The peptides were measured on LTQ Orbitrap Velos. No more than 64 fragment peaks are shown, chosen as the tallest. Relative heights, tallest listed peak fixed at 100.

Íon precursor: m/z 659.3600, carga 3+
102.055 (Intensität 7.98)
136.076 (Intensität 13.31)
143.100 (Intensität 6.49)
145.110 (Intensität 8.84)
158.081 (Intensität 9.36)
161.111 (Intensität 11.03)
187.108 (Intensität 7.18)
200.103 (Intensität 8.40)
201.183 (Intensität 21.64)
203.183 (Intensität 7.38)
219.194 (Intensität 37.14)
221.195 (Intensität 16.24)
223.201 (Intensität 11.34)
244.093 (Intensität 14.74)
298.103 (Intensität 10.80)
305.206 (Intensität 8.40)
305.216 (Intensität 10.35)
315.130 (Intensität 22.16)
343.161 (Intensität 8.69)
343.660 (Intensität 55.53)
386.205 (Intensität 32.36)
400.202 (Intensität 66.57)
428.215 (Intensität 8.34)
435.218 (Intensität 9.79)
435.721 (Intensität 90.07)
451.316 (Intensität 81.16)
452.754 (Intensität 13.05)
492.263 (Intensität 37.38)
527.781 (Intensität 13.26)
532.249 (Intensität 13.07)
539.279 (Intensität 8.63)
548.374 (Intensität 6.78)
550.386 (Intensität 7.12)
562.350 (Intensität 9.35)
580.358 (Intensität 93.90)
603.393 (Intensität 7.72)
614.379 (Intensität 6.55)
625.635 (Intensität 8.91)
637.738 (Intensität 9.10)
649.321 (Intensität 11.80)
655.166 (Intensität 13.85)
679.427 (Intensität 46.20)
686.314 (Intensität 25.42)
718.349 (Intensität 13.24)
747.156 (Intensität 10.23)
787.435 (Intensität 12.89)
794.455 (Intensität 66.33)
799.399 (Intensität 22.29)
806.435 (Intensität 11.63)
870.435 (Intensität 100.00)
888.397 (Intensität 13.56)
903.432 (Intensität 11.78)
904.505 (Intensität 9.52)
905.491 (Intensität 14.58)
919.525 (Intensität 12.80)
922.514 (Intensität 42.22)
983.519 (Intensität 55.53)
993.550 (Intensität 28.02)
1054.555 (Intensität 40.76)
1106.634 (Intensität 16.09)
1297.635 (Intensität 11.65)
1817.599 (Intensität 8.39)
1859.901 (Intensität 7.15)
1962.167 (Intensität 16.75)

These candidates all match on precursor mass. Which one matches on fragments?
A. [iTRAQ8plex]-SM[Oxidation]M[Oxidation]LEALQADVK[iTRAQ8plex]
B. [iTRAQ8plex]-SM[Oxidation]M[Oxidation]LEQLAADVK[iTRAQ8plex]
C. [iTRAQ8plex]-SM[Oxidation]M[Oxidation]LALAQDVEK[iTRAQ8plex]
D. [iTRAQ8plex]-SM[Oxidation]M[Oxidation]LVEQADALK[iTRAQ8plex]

[iTRAQ8plex]-SM[Oxidation]M[Oxidation]LALAQDVEK[iTRAQ8plex], listed as C.

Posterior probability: 99%
Fragment matches: {"Imm-E": 102.055, "int AQ": 200.103, "int QD": 244.093, "intact tag": 305.216, "int AQD": 315.130, "int QDV": 343.161, "int LAQD": 428.215, "y_1": 451.316, "y_5-H2O²⁺": 452.754, "b_2": 539.279, "y_2-H2O": 562.350, "y_2": 580.358, "y_3": 679.427, "b_3": 686.314, "y_4": 794.455, "b_4": 799.399, "b_5-CH4SO": 806.435, "b_5": 870.435, "y_5-H2O": 904.505, "y_5-NH3": 905.491, "b_6-CH4SO": 919.525, "y_5": 922.514, "b_6": 983.519, "y_6": 993.550, "b_7": 1054.555, "y_7": 1106.634, "b_9": 1297.635}